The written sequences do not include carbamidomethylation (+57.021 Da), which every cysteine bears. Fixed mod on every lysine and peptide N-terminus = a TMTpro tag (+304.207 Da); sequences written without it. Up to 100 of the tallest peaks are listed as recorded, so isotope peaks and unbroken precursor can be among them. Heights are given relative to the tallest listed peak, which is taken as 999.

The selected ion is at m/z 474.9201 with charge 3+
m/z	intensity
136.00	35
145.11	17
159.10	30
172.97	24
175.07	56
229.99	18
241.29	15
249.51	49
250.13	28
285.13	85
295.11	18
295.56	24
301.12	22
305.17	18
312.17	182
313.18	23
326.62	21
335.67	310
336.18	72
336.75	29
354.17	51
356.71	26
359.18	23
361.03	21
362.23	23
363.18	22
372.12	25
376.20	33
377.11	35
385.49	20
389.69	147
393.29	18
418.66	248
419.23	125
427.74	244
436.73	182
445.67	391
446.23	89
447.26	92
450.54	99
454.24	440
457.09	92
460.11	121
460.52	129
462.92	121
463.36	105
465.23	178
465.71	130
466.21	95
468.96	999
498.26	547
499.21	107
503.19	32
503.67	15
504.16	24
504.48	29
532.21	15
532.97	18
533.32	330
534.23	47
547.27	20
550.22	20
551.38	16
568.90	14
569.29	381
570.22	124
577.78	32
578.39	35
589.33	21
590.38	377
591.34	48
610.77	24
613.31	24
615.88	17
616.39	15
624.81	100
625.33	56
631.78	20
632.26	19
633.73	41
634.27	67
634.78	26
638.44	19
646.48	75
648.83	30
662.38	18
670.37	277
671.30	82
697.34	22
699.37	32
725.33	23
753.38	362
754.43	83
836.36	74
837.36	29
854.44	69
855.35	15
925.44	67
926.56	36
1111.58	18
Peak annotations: 175.07 = y1 +R | 312.17 = y2 +H | 498.26 = y3 +W | 569.29 = y4 +A | 285.13 = y4++ | 670.37 = y5 +T | 335.67 = y5++ | 445.67 = y7++ +GY | 503.19 = y8++ +N[+0.9840] | 533.32 = b2 +IN[+0.9840] | 590.38 = b3 +G | 753.38 = b4 +Y | 854.44 = b5 +T | 427.74 = b5++ | 925.44 = b6 +A | 463.36 = b6++ | 1111.58 = b7 +W | 624.81 = b8++ +H | 436.73 = y7-H2O++ | 418.66 = b5-H2O++ | 454.24 = b6-H2O++ | 468.96 = prec-H2O+++ | 136.00 = imm. Y | 159.10 = imm. W | 499.21 = y3 iso1 | 534.23 = b2 iso1 | 570.22 = y4 iso1 | 591.34 = b3 iso1 | 671.30 = y5 iso1 | 754.43 = b4 iso1 | 855.35 = b5 iso1 | 926.56 = b6 iso1
Top hit: IN[+0.9840]GYTAWHR
Estimated confidence: 0.98
PTMs: deamidation on N2; Monoisotopic mass: 1421.7376 Da; Precursor error: +0.6 ppm; Intensity explained: 68%; Bonds covered: 8 of 8; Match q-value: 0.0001; Precursor neutral mass: 1421.738 Da

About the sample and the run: Material from Streptomyces formicae was analysed. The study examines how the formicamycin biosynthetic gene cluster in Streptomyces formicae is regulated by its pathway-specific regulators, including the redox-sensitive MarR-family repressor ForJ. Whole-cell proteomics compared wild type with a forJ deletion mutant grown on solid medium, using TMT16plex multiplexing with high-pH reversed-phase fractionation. Sample details: material: whole-cell biomass; medium: SFM agar; time: 5 days growth. Protease for the digest: trypsin. How were the spectra acquired? On Orbitrap Eclipse, using CID. Fragment tolerance: 0.5 m/z.